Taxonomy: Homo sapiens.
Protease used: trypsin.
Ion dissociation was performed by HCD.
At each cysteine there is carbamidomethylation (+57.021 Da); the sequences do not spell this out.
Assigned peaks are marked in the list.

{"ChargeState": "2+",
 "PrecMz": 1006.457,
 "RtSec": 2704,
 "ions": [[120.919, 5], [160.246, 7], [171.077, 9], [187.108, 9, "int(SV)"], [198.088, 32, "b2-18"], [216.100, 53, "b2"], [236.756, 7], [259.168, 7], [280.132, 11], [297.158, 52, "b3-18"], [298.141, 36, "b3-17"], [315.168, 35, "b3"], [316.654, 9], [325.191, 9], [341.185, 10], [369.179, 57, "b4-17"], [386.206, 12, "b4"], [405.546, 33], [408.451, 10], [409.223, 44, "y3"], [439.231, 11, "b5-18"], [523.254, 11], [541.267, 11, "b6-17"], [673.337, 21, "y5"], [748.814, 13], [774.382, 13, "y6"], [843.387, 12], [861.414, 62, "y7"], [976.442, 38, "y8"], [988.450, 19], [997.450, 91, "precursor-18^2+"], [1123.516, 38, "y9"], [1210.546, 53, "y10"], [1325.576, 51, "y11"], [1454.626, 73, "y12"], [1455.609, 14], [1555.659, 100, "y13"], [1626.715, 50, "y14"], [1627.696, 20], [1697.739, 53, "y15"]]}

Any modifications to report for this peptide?
Nope.

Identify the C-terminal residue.
That is arginine (R).

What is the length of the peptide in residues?
Number of residues: 18.

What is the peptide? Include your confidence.
QSVAATEDSFDSTTYSFR
Confidence: confident, 99%

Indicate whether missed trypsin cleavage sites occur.
There are none.

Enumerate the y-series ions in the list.
y3, y5, y6, y7, y8, y9, y10, y11, y12, y13, y14 and y15.

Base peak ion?
The signal at m/z 1555.659 corresponds to y13, namely the last 13 residues (TEDSFDSTTYSFR), charge 1+.